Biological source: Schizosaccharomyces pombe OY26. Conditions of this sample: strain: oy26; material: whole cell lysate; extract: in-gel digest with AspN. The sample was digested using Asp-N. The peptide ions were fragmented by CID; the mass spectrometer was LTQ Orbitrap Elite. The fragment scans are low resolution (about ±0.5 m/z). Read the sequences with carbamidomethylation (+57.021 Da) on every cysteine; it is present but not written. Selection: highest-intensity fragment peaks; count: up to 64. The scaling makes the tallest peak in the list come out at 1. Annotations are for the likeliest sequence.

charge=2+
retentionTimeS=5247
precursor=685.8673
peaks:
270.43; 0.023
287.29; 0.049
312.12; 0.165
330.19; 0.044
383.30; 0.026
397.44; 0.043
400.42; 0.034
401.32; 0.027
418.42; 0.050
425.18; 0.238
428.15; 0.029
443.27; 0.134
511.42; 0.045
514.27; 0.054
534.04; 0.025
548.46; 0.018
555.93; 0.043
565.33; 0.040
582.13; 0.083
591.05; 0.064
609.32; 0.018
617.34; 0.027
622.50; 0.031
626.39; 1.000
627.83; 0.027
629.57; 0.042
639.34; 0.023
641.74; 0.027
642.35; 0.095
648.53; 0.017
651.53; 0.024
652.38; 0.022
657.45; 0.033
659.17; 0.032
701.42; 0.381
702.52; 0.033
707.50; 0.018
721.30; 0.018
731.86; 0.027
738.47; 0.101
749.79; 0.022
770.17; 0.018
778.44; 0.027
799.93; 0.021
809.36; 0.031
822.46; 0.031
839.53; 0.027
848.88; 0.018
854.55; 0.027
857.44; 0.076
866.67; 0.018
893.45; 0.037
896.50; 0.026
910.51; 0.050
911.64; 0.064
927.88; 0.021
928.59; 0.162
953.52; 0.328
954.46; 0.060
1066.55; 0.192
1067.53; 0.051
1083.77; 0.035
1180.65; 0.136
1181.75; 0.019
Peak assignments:
701.42 y7+
857.44 y8+
928.59 y9+
330.19 b3+
443.27 b4+
514.27 b5+
854.55 b8+
953.52 b9+
1066.55 b10+
1180.65 b11+
626.39 b12++
839.53 y8-H2O+
910.51 y9-H2O+
312.12 b3-H2O+
425.18 b4-H2O+
642.35 a6+
702.52 y7+ M+1
954.46 b9+ M+1
1067.53 b10+ M+1
1181.75 b11+ M+1
Proposed sequence: (+42.01)-AESIARPSVLNAT, very high
Share of listed intensity explained: 69% | Backbone bonds with an ion: 9 of 12 | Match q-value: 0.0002 | Organism: Schizosaccharomyces pombe | Measured neutral mass: 1369.720 Da | Order not shown by the fragments: A1-S3, P7-S8